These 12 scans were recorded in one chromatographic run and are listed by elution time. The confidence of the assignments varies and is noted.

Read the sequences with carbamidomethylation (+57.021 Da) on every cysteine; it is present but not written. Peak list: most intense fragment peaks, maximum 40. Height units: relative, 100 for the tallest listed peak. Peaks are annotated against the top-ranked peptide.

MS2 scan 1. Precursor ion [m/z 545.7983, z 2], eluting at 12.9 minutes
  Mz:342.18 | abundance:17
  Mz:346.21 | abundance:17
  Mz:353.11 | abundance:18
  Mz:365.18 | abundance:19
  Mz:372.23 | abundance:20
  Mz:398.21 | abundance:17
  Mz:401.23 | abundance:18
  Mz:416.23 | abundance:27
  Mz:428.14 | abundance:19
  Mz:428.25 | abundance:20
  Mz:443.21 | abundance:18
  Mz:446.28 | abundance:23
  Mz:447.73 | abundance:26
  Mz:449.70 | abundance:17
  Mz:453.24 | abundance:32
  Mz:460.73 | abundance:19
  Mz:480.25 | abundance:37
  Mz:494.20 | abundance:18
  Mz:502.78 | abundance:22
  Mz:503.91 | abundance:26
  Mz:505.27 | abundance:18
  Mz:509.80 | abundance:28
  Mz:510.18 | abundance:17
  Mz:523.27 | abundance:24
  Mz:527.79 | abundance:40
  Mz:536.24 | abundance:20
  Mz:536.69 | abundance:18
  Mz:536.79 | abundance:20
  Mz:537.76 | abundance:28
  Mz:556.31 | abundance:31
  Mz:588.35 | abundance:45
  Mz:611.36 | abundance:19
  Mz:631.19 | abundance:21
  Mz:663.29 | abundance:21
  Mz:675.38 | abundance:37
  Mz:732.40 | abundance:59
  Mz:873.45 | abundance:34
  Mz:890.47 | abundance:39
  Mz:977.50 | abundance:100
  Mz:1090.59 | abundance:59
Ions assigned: b5-H2O (398.21), y11-H2O 2+ (480.25), parent-H2O 2+ (536.79), y6 (588.35), y7 (675.38), y8 (732.40), y10-NH3 (873.45), y10 (890.47), y11 (977.50), parent (1090.59)
Potential peptides:
  LSGTGSAGATIR	90%
Modifications: none | Chemical formula: C44H79N15O17 | Precursor error: +3.9 ppm | Measured neutral mass: 1089.582 Da

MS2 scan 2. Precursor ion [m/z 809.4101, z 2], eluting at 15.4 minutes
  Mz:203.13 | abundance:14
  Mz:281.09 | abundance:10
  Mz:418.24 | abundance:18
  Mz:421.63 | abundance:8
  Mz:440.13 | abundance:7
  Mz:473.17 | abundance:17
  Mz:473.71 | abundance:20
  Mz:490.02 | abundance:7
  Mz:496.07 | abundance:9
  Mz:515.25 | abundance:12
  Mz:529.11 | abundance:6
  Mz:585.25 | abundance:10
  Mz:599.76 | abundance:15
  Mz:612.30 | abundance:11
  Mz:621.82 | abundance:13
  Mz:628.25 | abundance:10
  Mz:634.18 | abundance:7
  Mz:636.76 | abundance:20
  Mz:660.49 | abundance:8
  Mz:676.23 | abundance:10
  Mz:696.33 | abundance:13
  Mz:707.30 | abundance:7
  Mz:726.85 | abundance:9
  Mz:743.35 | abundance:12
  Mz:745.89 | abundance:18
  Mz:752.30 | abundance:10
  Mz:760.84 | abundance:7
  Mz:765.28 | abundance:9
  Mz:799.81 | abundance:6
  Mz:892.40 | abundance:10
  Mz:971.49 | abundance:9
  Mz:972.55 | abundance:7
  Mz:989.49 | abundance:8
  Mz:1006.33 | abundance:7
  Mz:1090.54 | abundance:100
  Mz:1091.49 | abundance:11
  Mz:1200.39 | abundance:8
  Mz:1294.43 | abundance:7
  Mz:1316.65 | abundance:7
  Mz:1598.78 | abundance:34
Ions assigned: y4 (418.24), b7-NH3 (612.30), y9-H2O (971.49), y9 (989.49), y10 (1090.54), y13-NH3 (1316.65)
Potential peptides:
  QVGSGVTTDQVQAEAK	60%
Measured neutral mass: 1616.806 Da

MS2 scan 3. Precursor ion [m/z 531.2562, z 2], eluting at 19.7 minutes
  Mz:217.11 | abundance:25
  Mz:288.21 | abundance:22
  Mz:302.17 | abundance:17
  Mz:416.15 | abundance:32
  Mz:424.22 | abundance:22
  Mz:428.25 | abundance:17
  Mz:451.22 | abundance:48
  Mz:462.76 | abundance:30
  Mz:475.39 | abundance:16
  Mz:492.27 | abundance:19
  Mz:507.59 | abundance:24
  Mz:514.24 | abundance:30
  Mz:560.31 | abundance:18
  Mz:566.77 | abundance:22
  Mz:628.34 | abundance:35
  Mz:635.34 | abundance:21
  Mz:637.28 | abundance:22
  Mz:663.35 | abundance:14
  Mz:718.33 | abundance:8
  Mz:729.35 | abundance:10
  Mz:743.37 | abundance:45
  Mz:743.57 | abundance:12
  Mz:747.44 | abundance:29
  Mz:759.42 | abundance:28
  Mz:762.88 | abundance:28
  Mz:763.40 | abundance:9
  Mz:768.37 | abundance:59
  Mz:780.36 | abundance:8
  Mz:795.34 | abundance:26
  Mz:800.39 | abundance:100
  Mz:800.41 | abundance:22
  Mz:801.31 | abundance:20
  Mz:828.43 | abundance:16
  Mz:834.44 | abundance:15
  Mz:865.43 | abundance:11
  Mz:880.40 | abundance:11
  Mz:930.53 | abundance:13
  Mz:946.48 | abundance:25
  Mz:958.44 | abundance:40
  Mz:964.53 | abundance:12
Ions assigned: y2 (288.21), b4-H2O (416.15), y5 (628.34), y6 (743.37), y7 (800.39)
Potential peptides:
  NFGDQPDIR	80%
Measured neutral mass: 1060.498 Da

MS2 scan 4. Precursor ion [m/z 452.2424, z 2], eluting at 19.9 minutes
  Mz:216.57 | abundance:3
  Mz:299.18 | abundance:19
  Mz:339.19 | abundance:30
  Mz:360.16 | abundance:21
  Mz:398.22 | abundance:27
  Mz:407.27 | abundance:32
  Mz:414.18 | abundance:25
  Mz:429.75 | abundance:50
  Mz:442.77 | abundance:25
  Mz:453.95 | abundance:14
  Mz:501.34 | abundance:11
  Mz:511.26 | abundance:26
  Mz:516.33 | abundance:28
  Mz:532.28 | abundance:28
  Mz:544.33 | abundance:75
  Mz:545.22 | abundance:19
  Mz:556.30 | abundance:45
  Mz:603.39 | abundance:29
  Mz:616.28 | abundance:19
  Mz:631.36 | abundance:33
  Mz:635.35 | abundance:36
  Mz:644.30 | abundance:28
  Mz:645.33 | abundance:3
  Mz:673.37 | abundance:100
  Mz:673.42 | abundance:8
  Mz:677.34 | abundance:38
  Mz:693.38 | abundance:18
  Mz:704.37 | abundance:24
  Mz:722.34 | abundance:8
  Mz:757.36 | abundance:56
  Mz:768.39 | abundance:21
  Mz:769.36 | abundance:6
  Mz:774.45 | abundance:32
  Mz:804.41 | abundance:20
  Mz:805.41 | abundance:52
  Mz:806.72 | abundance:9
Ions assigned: b3 (360.16), HFI internal (398.22), y3 (407.27), EHF internal (414.18), y4 (544.33), MEHF internal (545.22), b5 (644.30), y5 (673.37), b6 (757.36), y6 (804.41)
Potential peptides:
  VMEHFIK	75%
Measured neutral mass: 902.470 Da

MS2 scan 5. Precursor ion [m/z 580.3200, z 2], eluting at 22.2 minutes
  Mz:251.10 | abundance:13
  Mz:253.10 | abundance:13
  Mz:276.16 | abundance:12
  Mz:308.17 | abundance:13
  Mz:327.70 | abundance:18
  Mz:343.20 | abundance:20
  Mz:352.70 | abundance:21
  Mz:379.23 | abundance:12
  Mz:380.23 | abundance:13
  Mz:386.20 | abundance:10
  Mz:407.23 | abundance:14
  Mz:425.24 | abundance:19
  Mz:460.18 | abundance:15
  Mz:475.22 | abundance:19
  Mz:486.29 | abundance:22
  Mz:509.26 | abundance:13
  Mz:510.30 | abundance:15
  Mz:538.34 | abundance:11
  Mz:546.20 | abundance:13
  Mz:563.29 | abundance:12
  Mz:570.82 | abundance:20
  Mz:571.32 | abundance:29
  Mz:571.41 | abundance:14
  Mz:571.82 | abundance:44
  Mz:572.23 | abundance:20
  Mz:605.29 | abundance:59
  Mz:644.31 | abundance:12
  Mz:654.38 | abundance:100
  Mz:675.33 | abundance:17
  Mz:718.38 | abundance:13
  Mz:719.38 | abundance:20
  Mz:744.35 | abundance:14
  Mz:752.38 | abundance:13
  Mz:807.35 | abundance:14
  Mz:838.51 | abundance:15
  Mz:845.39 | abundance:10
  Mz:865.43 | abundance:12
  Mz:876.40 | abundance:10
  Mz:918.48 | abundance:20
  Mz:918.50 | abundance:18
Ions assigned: b3 (343.20), y3-NH3 (386.20), b4-NH3 (425.24), parent-H2O 2+ (571.32), y5 (605.29), y6 (718.38), y8 (918.48)
Potential peptides:
  QLTVLSDQQK	85%
Modifications: none | Chemical formula: C49H86N14O18 | Precursor error: +0.9 ppm | Measured neutral mass: 1158.625 Da

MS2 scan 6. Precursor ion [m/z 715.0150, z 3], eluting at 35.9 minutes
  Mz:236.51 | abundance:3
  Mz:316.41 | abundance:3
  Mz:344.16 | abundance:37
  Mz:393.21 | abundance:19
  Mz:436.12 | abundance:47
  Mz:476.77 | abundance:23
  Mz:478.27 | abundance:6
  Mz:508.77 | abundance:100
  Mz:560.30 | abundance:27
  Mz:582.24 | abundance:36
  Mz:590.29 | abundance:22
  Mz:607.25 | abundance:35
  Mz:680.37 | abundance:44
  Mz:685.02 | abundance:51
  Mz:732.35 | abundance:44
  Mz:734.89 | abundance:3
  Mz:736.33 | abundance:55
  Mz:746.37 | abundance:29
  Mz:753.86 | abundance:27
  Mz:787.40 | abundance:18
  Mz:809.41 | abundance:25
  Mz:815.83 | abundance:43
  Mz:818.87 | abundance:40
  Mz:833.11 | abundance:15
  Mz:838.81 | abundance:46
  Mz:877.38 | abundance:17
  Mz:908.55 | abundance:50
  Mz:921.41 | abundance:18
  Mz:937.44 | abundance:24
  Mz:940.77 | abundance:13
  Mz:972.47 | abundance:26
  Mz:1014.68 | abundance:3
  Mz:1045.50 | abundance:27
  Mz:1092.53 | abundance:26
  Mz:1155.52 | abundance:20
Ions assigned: y6 (680.37), b13 2+ (732.35), b7 (787.40), y7 (809.41), y8 (937.44), b9 (972.47)
Potential peptides:
  KQTIDNSQGAYQEAFDISK	75%
Measured neutral mass: 2142.023 Da

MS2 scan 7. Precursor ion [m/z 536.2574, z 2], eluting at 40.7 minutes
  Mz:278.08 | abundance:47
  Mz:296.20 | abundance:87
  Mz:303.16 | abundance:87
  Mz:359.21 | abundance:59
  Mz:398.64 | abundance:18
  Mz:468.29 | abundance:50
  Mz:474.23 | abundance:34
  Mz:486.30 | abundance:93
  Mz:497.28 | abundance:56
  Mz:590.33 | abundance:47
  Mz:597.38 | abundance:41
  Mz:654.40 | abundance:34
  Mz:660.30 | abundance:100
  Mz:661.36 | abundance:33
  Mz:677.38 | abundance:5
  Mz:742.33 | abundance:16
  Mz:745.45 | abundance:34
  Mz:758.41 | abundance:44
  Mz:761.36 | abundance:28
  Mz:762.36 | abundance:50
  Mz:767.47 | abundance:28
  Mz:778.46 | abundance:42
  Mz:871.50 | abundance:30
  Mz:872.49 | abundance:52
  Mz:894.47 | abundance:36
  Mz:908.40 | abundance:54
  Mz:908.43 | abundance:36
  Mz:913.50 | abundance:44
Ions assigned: y3 (359.21), y4 (474.23), y5 (660.30), y6 (761.36), y7 (908.43)
Potential peptides:
  YFTWDPSR	85%
Modifications: none | Chemical formula: C51H66N12O14 | Precursor error: +16.9 ppm | Measured neutral mass: 1070.500 Da

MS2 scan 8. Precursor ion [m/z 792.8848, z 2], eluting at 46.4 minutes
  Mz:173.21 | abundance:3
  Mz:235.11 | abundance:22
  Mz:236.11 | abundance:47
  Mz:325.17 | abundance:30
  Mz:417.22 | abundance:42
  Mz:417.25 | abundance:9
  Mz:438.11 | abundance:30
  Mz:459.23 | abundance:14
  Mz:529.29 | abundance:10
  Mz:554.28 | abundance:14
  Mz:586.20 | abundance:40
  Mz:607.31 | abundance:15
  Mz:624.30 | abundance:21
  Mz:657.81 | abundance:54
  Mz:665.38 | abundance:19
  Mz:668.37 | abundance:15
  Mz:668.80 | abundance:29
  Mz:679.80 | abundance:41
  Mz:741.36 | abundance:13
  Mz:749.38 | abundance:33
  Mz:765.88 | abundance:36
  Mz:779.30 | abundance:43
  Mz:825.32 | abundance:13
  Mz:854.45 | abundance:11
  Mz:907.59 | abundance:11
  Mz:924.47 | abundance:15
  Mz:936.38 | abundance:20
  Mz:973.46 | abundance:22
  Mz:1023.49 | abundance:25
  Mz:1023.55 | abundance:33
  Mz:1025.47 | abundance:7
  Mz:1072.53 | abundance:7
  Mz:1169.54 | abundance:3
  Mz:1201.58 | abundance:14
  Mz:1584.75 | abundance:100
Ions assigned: a2 (235.11), y4 (417.22), y5 (554.28), b12-NH3 2+ (668.80), y8 (924.47), y9 (1023.55), parent (1584.75)
Potential peptides:
  DFPAMVQELHQGGR	75%
Measured neutral mass: 1583.755 Da

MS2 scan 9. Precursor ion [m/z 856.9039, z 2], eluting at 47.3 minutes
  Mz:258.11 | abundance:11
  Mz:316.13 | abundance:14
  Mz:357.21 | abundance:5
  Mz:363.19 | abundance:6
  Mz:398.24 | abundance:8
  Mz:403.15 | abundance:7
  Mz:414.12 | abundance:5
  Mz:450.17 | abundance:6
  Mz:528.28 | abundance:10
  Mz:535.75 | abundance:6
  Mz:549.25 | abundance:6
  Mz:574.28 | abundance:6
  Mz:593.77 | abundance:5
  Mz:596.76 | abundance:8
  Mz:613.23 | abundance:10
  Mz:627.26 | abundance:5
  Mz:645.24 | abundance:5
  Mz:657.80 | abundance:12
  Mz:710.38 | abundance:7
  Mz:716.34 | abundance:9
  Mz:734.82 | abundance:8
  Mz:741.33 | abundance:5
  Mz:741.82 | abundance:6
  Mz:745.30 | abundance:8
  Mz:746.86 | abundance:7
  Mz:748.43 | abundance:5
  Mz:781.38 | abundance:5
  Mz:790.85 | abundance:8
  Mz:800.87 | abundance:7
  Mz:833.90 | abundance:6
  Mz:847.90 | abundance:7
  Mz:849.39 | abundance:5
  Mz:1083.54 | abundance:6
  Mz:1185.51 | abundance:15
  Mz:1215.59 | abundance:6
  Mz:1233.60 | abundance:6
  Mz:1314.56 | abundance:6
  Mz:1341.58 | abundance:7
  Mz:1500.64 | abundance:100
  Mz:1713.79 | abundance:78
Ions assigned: y3 (450.17), b4 (528.28), y8 2+ (535.75), y4 (613.23), y10 2+ (657.80), y5 (741.33), y11-H2O 2+ (741.82), parent-H2O 2+ (847.90), b9-NH3 (1083.54), y9 (1185.51), y10 (1314.56), y11 (1500.64)
Potential peptides:
  LVWEDTLDKYCDR	99%
Modifications: only the fixed ones | Chemical formula: C75H113N19O25S | Precursor error: +3.3 ppm | Measured neutral mass: 1711.793 Da

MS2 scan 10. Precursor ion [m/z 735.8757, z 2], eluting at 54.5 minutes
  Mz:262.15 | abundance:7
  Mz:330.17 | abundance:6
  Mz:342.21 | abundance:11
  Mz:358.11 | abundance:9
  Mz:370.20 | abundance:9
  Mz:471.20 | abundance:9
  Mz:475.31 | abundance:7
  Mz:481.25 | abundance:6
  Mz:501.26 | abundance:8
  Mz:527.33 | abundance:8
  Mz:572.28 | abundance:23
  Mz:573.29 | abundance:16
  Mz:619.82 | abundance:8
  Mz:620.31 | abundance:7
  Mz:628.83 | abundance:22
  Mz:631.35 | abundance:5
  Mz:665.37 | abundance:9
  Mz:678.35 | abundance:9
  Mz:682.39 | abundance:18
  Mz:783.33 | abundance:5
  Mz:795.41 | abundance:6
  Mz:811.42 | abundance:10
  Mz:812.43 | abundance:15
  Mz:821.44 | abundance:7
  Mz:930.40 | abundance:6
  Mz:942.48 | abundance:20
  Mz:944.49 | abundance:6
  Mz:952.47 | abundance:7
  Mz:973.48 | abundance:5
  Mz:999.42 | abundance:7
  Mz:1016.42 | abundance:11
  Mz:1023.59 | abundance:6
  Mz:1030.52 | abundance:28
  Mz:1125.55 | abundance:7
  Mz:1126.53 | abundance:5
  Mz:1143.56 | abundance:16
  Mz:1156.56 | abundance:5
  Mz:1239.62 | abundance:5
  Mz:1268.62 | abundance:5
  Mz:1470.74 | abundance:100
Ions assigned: y2 (262.15), y5-H2O (527.33), y10 2+ (572.28), y11-H2O 2+ (619.82), y11-NH3 2+ (620.31), y11 2+ (628.83), y6-NH3 (665.37), y12 2+ (678.35), y6 (682.39), y8 (942.48), y10-H2O (1125.55), y10-NH3 (1126.53), y10 (1143.56), y11-NH3 (1239.62), parent (1470.74)
Potential peptides:
  DVINSMEHAIVSR	95%
Modifications: none | Chemical formula: C61H103N19O21S | Precursor error: +4.9 ppm | Measured neutral mass: 1469.737 Da

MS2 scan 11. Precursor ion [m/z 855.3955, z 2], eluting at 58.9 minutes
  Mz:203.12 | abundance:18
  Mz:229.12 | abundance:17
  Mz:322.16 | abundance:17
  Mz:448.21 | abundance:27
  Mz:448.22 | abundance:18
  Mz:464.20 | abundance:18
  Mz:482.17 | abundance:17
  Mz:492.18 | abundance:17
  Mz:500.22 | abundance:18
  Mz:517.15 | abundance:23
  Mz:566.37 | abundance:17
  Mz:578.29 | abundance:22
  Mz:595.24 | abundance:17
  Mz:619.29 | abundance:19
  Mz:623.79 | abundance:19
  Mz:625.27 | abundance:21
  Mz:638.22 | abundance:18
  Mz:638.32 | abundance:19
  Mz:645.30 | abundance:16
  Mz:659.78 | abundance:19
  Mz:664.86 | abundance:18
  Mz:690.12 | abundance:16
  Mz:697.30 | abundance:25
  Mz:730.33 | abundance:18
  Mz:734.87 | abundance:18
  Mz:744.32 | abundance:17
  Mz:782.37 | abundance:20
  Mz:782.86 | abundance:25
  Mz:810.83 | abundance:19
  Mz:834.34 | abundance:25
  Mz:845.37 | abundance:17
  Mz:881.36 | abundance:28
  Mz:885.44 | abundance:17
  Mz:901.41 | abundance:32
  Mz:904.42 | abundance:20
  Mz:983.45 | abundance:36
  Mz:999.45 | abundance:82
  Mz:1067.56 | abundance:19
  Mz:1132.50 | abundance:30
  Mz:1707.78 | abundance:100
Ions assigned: a3 (322.16), y8 (904.42)
Potential peptides:
  FMADIDLDPGCTLNK	60%
Measured neutral mass: 1708.776 Da

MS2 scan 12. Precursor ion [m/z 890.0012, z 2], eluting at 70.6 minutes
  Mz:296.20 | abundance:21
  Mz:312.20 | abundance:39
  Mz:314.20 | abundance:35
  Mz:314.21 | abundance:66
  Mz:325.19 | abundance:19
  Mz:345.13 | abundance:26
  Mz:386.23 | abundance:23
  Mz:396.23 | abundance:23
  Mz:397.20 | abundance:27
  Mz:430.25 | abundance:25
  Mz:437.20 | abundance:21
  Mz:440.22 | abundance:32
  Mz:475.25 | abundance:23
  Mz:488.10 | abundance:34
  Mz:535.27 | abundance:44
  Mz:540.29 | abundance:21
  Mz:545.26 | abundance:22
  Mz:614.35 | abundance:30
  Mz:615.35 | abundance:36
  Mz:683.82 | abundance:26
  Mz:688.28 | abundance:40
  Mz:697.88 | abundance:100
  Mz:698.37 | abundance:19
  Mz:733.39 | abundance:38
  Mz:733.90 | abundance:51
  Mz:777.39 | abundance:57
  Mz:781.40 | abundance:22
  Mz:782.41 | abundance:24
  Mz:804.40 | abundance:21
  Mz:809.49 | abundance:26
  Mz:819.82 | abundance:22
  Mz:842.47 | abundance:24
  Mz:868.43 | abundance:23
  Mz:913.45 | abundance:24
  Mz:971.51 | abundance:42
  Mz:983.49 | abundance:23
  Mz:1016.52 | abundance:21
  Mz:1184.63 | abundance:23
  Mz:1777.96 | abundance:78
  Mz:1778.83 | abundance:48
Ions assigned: b3 (314.21), PLN internal (325.19), y5 (614.35), y12 2+ (697.88), y13 2+ (733.39), y7 (842.47), y8 (971.51), y10 (1184.63)
Potential peptides:
  SLLAPLNVELDPEIQK	90%
Modifications: none | Chemical formula: C80H135N19O26 | Precursor error: +3.0 ppm | Measured neutral mass: 1777.988 Da

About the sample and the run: Protease for the digest: trypsin. These spectra were measured on Q Exactive.